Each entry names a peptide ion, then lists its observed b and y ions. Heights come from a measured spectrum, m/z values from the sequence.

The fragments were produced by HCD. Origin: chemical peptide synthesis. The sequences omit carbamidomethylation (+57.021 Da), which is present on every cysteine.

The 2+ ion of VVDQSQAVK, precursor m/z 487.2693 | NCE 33
147.1128 0.27 "y1"
199.1441 0.23 "b2"
246.1812 0.02 "y2"
314.1711 0.04 "b3"
317.2183 0.06 "y3"
437.7351 0.02 "y8^2+"
532.3090 0.28 "y5"
660.3675 0.18 "y6"
775.3945 1.00 "y7"
874.4629 0.22 "y8"

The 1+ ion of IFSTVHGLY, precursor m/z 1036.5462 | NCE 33
182.0812 0.03 "y1"
261.1598 0.17 "b2"
348.1918 0.07 "b3"
352.1867 0.05 "y3"
449.2395 0.05 "b4"
489.2456 1.00 "y4"
548.3079 0.06 "b5"
588.3140 0.06 "y5"
685.3668 0.29 "b6"
689.3617 0.07 "y6"
742.3882 0.47 "b7"
855.4723 0.24 "b8"

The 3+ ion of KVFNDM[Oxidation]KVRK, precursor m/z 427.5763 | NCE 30
147.1128 0.07 "y1"
228.1707 0.04 "b2"
265.6923 0.06 "y4^2+"
303.2139 0.12 "y2"
339.2100 0.65 "y5^2+"
396.7234 0.04 "y6^2+"
402.2823 0.37 "y3"
453.7449 0.17 "y7^2+"
527.2791 1.00 "y8^2+"
530.3773 0.22 "y4"
567.8080 0.09 "b9^2+"
576.8134 0.99 "y9^2+"
604.3090 0.32 "b5"
677.4127 0.06 "y5"
792.4396 0.09 "y6"
906.4825 0.12 "y7"

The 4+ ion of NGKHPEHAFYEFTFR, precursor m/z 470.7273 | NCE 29
175.1190 0.20 "y1"
212.1212 0.05 "y3^2+"
219.1164 0.02 "b4^2+"
285.6554 0.06 "y4^2+"
300.1666 0.01 "b3"
322.1874 0.35 "y2"
332.1641 0.03 "b6^2+"
340.1666 0.02 "b9^3+"
400.6935 0.14 "b7^2+"
423.2350 0.90 "y3"
436.2121 0.51 "b8^2+"
437.2256 0.10 "b4"
437.5353 0.01 "b11^3+"
509.7463 1.00 "b9^2+"
569.2634 0.01 "b14^3+"
570.3035 0.95 "y4"
591.2780 0.37 "b10^2+"
655.7993 0.38 "b11^2+"
663.3209 0.05 "b6"
699.3461 0.34 "y5"
722.3383 0.01 "y11^2+"
729.3335 0.02 "b12^2+"
800.3798 0.03 "b7"
862.4094 0.12 "y6"
871.4169 0.03 "b8"
1018.4854 0.04 "b9"

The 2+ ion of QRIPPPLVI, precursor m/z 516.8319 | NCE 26
132.1019 0.10 "y1"
231.1703 0.26 "y2"
248.1555 0.04 "b4^2+"
296.6819 0.21 "b5^2+"
345.2083 0.42 "b6^2+"
398.2510 0.07 "b3"
401.7503 0.36 "b7^2+"
441.3072 0.02 "y4"
451.2845 0.23 "b8^2+"
495.3038 0.03 "b4"
538.3599 0.03 "y5"
635.4127 0.03 "y6"
802.4934 1.00 "b7"
901.5618 0.13 "b8"

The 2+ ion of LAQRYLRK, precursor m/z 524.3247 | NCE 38
147.1128 0.90 "y1"
185.1284 0.47 "b2"
303.2139 0.13 "y2"
313.1870 0.11 "b3"
416.2980 0.14 "y3"
432.2641 0.15 "y6^2+"
451.2720 1.00 "b7^2+"
467.7827 0.16 "y7^2+"
469.2881 0.41 "b4"
579.3613 0.52 "y4"
632.3515 0.49 "b5"
745.4355 0.57 "b6"

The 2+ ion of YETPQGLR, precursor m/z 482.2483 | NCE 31
175.1190 0.09 "y1"
285.6715 0.28 "y5^2+"
293.1132 0.55 "b2"
336.1954 0.08 "y6^2+"
345.2245 0.12 "y3"
394.1609 0.07 "b3"
473.2831 0.11 "y4"
570.3358 1.00 "y5"
671.3835 0.76 "y6"
800.4261 0.23 "y7"

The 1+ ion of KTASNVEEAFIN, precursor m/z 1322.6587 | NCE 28
601.3304 0.23 "b6"
730.3730 0.19 "b7"
859.4156 0.31 "b8"
930.4527 0.52 "b9"
1077.5211 0.77 "b10"
1190.6052 1.00 "b11"

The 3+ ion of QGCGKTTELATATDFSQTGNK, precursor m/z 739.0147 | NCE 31
147.1128 0.22 "y1"
186.0873 0.05 "b2"
261.1557 0.07 "y2"
318.1772 0.20 "y3"
403.1394 0.05 "b4"
419.2249 0.32 "y4"
431.6898 0.05 "b8^2+"
488.2318 0.12 "b9^2+"
499.2329 0.05 "y9^2+"
523.7504 0.12 "b10^2+"
547.2834 0.20 "y5"
574.2742 0.05 "b11^2+"
634.3155 0.49 "y6"
733.3298 0.24 "b7"
781.3839 0.54 "y7"
862.3723 0.20 "b8"
896.4108 0.56 "y8"
975.4564 0.15 "b9"
997.4585 1.00 "y9"
1046.4935 0.15 "b10"
1068.4956 0.44 "y10"
1169.5433 0.32 "y11"
1240.5804 0.15 "y12"

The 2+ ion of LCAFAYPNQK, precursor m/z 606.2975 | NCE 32
147.1128 0.02 "y1"
274.1220 0.40 "b2"
275.1714 0.06 "y2"
345.1591 0.21 "b3"
389.2143 0.06 "y3"
486.2671 1.00 "y4"
492.2275 0.01 "b4"
549.7555 0.03 "y9^2+"
563.2646 0.01 "b5"
649.3304 0.29 "y5"
720.3675 0.29 "y6"
867.4359 0.34 "y7"
938.4730 0.54 "y8"
1098.5037 0.07 "y9"

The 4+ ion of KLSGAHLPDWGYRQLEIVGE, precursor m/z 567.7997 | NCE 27
148.0604 0.39 "y1"
205.0819 0.78 "y2"
297.6715 0.02 "b6^2+"
304.1503 0.11 "y3"
354.2136 0.05 "b7^2+"
417.2344 0.01 "y4"
460.2534 0.05 "b9^2+"
537.2793 0.02 "b14^3+"
553.2931 0.03 "b10^2+"
553.7957 0.01 "y9^2+"
574.9740 0.07 "b15^3+"
581.8038 0.01 "b11^2+"
594.3358 0.05 "b6"
617.9882 1.00 "b16^3+"
655.6829 0.34 "b17^3+"
688.7057 0.03 "b18^3+"
707.4199 0.08 "b7"
707.7128 0.04 "b19^3+"
805.4153 0.01 "b14^2+"
861.9573 0.03 "b15^2+"
919.4996 0.04 "b9"
926.4786 0.92 "b16^2+"
983.0207 0.72 "b17^2+"

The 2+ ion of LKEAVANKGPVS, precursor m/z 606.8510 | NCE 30
106.0499 0.07 "y1"
242.1863 0.69 "b2"
302.1711 0.10 "y3"
359.1925 0.12 "y4"
371.2289 0.41 "b3"
442.2660 0.22 "b4"
487.2875 0.19 "y5"
541.3344 0.32 "b5"
550.3090 0.66 "y11^2+"
601.3304 0.24 "y6"
612.3715 0.10 "b6"
672.3675 0.71 "y7"
726.4145 0.04 "b7"
771.4359 0.46 "y8"
842.4730 0.53 "y9"
854.5094 0.10 "b8"
911.5309 0.10 "b9"
971.5156 1.00 "y10"

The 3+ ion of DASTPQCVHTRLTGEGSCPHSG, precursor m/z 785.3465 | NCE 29
163.0713 0.02 "y2"
187.0713 0.44 "b2"
274.1034 0.18 "b3"
300.1302 0.07 "y3"
375.1510 0.03 "b4"
397.1830 0.24 "y4"
629.2856 0.05 "y12^2+"
679.8095 0.10 "y13^2+"
683.8303 0.03 "b12^2+"
701.2672 0.05 "y7"
748.3390 0.18 "y14^2+"
797.8732 0.08 "y15^2+"
877.8885 0.21 "y16^2+"
887.3312 0.05 "y9"
899.4128 0.03 "b17^2+"
941.9178 0.09 "y17^2+"
988.3789 0.03 "y10"
990.4442 1.00 "y18^2+"
1040.9680 0.06 "y19^2+"
1084.4840 0.06 "y20^2+"